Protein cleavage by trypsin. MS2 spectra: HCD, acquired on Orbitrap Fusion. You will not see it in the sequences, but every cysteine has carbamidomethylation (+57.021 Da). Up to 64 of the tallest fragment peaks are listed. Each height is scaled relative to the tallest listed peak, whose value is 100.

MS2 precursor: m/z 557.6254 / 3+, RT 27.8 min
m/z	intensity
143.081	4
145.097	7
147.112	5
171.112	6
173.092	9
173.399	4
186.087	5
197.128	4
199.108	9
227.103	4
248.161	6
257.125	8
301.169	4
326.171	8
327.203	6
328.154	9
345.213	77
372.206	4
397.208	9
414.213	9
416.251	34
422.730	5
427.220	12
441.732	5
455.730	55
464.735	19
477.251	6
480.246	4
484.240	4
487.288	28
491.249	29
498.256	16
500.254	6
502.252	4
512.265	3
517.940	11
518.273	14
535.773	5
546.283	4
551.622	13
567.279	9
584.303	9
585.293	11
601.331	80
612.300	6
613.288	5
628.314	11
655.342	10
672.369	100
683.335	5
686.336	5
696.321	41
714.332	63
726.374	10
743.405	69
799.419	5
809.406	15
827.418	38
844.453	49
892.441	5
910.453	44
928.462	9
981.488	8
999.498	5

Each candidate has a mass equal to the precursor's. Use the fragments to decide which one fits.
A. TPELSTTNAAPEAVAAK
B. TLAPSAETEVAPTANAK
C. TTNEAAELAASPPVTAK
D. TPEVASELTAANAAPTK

Choice D (TPEVASELTAANAAPTK).

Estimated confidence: probable, 95%
Peak assignments: 672.369 y7, 601.331 y6, 345.213 y3, 743.405 y8, 714.332 b7, 844.453 y9, 910.453 b9-H2O, 696.321 b7-H2O, 827.418 b8, 416.251 y4, 487.288 y5, 498.256 b5, 809.406 b8-H2O, 551.622 precursor-H2O^3, 427.220 b4, 585.293 b6, 726.374 y8-NH3, 655.342 y7-NH3, 928.462 b9, 567.279 b6-H2O, 328.154 b3, 199.108 b2, 414.213 y9-NH3^2, 173.092 int. TA, 584.303 y6-NH3, 397.208 int. PEVA, 981.488 b10-H2O, 257.125 int. AAN, 326.171 int. PEV, 145.097 int. TA-CO, 171.112 a2, 248.161 y2, 327.203 y3-H2O, 147.112 y1, 186.087 int. AN, 686.336 a7, 613.288 int. PEVASE, 422.730 y9^2, 999.498 b10, 799.419 a8, 484.240 int. PEVAS, 227.103 int. PE, 372.206 y8^2, 301.169 y6^2, 143.081 int. AA, 480.246 b5-H2O